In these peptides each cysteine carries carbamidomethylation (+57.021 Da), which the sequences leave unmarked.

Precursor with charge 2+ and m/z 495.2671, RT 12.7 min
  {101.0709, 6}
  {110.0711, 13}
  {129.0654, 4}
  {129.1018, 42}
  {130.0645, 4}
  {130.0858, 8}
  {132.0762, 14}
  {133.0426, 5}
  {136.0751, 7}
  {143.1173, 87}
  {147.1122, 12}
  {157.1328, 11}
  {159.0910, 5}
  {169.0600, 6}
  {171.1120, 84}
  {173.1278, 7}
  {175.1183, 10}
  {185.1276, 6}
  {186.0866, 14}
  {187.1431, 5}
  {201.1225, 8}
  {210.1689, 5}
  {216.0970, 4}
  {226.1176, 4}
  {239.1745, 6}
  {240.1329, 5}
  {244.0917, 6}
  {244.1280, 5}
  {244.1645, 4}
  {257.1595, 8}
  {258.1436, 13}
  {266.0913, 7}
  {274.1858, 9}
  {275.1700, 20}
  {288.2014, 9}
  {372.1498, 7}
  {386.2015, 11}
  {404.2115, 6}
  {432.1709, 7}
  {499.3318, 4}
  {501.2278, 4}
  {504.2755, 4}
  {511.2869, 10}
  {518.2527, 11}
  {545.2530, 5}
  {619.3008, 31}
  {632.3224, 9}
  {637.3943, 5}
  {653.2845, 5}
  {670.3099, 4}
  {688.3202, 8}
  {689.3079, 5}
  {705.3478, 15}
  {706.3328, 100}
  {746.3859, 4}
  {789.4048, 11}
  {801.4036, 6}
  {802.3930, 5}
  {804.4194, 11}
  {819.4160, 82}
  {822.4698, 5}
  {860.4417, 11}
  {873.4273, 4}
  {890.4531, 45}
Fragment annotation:
| m/z | ion |
|---|---|
| 706.3328 | y6 |
| 143.1173 | a2 |
| 171.1120 | b2 |
| 819.4160 | y7 |
| 890.4531 | y8 |
| 129.1018 | y1-H2O |
| 619.3008 | y5 |
| 275.1700 | y2 |
| 258.1436 | y2-NH3 |
| 147.1122 | y1 |
| 157.1328 | int(AL-CO) |
| 518.2527 | y4 |
| 386.2015 | y3-H2O |
| 688.3202 | y6-H2O |
| 257.1595 | y2-H2O |
| 201.1225 | int(LS) |
| 130.0858 | y1-NH3 |
| 372.1498 | int(NEQ) |
| 432.1709 | int(STNE) |
| 173.1278 | int(LS-CO) |
| 404.2115 | y3 |
| 244.0917 | int(NE) |
| 101.0709 | imm(Q) |
| 185.1276 | int(AL) |
| 801.4036 | y7-H2O |
| 689.3079 | y6-NH3 |
| 802.3930 | y7-NH3 |
| 501.2278 | y4-NH3 |
| 216.0970 | int(TN) |
| 873.4273 | y8-NH3 |
Putative IDs: {"VALSTNEQK": "99%"}
Mods: none
Mass error: +0.7 ppm
Matched intensity: 73%
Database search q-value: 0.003
Precursor neutral mass: 988.520 Da
Specificity: one end was not made by the enzyme
Order not fixed by the main ion series: none

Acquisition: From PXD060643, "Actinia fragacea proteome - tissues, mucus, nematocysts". The sample was taken from Actinia fragacea. Conditions of this sample: extract: SDT buffer protein extract, trypsin digest. The protein sample was treated with trypsin for digestion. Mass spectrometer used: Q Exactive HF.